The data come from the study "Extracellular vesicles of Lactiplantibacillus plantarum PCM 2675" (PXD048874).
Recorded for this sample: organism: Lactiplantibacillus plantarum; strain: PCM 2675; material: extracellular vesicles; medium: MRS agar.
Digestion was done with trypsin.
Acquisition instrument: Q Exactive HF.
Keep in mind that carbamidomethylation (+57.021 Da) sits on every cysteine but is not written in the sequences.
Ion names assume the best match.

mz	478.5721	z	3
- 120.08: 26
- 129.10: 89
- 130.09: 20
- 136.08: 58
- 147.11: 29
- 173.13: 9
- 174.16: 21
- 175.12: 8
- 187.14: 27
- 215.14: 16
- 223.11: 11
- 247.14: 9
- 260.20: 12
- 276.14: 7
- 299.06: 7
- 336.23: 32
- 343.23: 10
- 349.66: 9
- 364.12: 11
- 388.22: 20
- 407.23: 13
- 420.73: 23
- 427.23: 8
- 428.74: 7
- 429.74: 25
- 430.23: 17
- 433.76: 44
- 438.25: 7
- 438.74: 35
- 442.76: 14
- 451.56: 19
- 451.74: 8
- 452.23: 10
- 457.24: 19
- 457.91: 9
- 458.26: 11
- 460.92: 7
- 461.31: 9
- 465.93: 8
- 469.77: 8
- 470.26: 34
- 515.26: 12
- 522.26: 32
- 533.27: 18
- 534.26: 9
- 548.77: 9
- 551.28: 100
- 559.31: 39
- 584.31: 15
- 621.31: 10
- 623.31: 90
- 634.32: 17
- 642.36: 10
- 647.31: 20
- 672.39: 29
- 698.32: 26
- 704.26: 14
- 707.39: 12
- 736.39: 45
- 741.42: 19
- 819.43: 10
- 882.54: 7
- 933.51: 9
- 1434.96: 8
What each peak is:
147.11	y1 +K
260.20	y2 +L
407.23	y3 +M[+15.9949]
522.26	y4 +D
623.31	y5 +T
736.39	y6 +I
388.22	b4
551.28	b5 +Y
276.14	b5^2+
698.32	b6 +M[+15.9949]
349.66	b6^2+
129.10	y1-H2O
130.09	y1-NH3
343.23	y3-CH4SO
458.26	y4-CH4SO
559.31	y5-CH4SO
672.39	y6-CH4SO
819.43	y7-CH4SO
533.27	b5-H2O
534.26	b5-NH3
634.32	b6-CH4SO
457.24	prec-CH4SO^3+
364.12	internal TDM[+15.9949]
136.08	imm. Y
Ranking:
* KSTAYM[+15.9949]ITDM[+15.9949]LK (confident, 99%)
PTMs: oxidation on M6 and oxidation on M10
Formula: C61H104N14O21S2
Explained intensity: 54%
Precursor neutral mass: 1432.694 Da
Order taken from the database: K1-A4